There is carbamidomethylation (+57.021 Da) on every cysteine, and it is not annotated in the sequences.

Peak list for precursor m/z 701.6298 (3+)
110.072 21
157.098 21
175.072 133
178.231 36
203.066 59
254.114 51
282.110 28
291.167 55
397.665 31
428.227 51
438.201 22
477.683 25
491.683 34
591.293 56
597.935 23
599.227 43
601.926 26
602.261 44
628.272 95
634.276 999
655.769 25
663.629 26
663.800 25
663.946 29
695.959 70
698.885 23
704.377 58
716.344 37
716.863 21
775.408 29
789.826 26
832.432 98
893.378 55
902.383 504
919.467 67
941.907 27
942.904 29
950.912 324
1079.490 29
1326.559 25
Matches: {"DSPPQDHSCCSGALYHGSK": "high, 99%"}
PTMs: only the fixed ones
Mass error: +4.5 ppm
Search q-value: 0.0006
Neutral mass: 2101.868 Da
Termini: one end was not made by the enzyme
Identified fragments: 291.167 y3 | 428.227 y4 | 591.293 y5 | 704.377 y6 | 775.408 y7 | 832.432 y8 | 919.467 y9 | 1079.490 y10 | 1326.559 y12 | 789.826 y14++ | 902.383 y16++ | 601.926 y16+++ | 950.912 y17++ | 634.276 y17+++ | 203.066 b2 | 893.378 y16-H2O++ | 941.907 y17-H2O++ | 282.110 b3-H2O | 175.072 a2 | 695.959 p-NH3+++ | 438.201 PPQD internal | 110.072 imm. H | 602.261 y16+++ isotope

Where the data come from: Digest: trypsin. Instrument: Orbitrap Fusion Lumos (fragmentation by HCD).